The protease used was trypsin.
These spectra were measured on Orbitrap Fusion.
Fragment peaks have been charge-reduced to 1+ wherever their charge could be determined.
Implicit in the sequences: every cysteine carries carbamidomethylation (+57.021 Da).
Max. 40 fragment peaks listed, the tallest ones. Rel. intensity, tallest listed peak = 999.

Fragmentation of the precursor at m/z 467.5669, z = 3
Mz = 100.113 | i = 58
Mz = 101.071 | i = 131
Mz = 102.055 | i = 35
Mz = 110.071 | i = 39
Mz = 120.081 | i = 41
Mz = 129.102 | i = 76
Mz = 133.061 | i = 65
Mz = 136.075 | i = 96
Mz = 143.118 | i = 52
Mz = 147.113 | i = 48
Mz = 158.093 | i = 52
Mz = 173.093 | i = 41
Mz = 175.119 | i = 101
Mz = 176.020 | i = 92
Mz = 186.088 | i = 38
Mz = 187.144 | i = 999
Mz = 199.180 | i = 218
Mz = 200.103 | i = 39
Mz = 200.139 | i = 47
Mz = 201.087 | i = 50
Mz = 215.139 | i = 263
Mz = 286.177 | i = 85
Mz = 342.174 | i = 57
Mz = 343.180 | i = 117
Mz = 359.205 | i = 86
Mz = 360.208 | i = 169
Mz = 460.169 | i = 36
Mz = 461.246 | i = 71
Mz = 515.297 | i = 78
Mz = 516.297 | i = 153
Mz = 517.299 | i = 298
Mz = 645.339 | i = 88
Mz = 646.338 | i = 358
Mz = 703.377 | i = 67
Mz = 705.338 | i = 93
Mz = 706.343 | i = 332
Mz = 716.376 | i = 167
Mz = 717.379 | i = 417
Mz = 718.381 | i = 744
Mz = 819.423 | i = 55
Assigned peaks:
ion	m/z
y1 +R	175.119
y4 +SAQ	461.246
y6 +NA	646.338
b2 +NA	186.088
a2	158.093
imm(Q)	101.071
imm(E)	102.055
Peptide: NAEAQLQNASAQR
ID confidence: 0.90
Modifications: none
Monoisotopic mass: 1399.6804 Da
Mass error: -1.1 ppm
Backbone bonds with an ion: 4 of 12
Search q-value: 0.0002
Precursor neutral mass: 1399.679 Da